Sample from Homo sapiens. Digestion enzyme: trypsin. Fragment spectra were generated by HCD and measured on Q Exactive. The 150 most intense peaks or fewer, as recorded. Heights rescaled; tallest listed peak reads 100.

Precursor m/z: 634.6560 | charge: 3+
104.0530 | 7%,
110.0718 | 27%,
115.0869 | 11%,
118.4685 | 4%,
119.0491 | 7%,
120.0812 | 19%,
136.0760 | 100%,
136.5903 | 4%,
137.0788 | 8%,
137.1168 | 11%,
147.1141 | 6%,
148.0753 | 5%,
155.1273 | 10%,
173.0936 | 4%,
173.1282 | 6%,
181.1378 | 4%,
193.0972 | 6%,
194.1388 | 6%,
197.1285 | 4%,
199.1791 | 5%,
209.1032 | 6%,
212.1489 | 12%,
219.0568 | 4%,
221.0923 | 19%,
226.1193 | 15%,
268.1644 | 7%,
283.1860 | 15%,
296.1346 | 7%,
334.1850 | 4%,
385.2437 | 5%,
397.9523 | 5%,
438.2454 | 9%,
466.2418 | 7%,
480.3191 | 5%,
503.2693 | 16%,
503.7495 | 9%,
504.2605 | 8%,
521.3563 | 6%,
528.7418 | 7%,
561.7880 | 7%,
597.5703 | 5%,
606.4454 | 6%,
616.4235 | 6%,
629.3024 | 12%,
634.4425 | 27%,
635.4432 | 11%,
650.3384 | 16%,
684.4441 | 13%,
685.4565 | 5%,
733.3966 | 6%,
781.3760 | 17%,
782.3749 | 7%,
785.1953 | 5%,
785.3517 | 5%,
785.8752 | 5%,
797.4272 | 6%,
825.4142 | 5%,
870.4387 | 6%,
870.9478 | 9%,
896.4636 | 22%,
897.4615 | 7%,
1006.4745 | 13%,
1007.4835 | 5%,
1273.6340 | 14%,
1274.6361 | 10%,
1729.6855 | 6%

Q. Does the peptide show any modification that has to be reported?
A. Yes; a heavy SILAC label on K18.

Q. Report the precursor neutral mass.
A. 1900.946 Da, obtained as 3 × (m/z − 1.00728).

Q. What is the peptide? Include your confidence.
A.
- YGLSAHPVAPQMFGYAGK[Label:13C(6)15N(2)] (confidence 0.99)

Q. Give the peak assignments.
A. imm M (104.0530) | imm H (110.0718) | imm F (120.0812) | imm Y (136.0760) | imm Y M+1 (137.0788) | y1-H2O (137.1168) | y1 (155.1273) | a2 (193.0972) | y2-H2O (194.1388) | internal PV (197.1285) | internal AH (209.1032) | y2 (212.1489) | b2 (221.0923) | internal PQ (226.1193) | internal PVA (268.1644) | y3 (283.1860) | internal SAH (296.1346) | internal HPV (334.1850) | y5 (503.2693) | y9^2+ (503.7495) | b6 (629.3024) | y6 (650.3384) | y7 (781.3760) | y7 M+1 (782.3749) | a8 (797.4272) | b8 (825.4142) | b9 (896.4636) | b9 M+1 (897.4615) | y12 (1273.6340) | y12 M+1 (1274.6361)

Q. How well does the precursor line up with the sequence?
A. By calculation the m/z is 634.6535, which means an error of +4.0 ppm.

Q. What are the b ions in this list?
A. b2, b6, b8 and b9.